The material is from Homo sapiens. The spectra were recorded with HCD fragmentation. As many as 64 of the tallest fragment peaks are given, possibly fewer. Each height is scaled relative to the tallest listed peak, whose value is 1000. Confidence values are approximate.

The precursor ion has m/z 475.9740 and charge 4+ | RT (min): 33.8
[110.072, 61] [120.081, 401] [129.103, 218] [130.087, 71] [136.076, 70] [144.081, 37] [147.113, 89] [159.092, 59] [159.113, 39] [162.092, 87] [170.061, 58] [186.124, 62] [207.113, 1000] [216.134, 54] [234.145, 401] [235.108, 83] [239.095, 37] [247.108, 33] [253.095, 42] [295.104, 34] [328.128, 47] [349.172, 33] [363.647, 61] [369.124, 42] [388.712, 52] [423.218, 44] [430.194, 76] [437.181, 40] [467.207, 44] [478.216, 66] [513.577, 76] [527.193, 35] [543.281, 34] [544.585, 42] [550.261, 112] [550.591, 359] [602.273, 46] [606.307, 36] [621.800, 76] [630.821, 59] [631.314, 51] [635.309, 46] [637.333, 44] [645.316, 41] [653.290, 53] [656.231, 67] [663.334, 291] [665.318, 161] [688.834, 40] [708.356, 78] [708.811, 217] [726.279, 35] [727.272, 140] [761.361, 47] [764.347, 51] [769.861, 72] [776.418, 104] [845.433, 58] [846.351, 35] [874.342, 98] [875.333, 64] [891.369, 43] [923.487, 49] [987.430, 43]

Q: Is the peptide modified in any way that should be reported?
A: The answer is no.

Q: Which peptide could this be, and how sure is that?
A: SFQYDHEAFLGKEDSK [99%]

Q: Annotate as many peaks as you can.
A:
| m/z | ion |
|---|---|
| 147.113 | y1 |
| 234.145 | y2 |
| 349.172 | y3 |
| 478.216 | y4 |
| 606.307 | y5 |
| 663.334 | y6 |
| 776.418 | y7 |
| 388.712 | y7++ |
| 923.487 | y8 |
| 630.821 | y11++ |
| 769.861 | y13++ |
| 513.577 | y13+++ |
| 235.108 | b2 |
| 129.103 | y1-H2O |
| 130.087 | y1-NH3 |
| 216.134 | y2-H2O |
| 645.316 | y6-H2O |
| 207.113 | a2 |
| 186.124 | GK internal |
| 253.095 | DH internal |
| 430.194 | GKED internal |
| 110.072 | immonium H |
| 120.081 | immonium F |
| 136.076 | immonium Y |

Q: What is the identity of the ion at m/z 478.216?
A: You are looking at y4 at m/z 478.216, which corresponds to the last 4 residues (EDSK), charge 1+.

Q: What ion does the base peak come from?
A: Ion: a2. m/z: 207.113. Corresponds to the first 2 residues (SF), charge 1+, minus CO.

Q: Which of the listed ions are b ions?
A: b2.

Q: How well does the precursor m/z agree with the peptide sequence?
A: The m/z should be 475.9733 in theory, so the error is +1.6 ppm.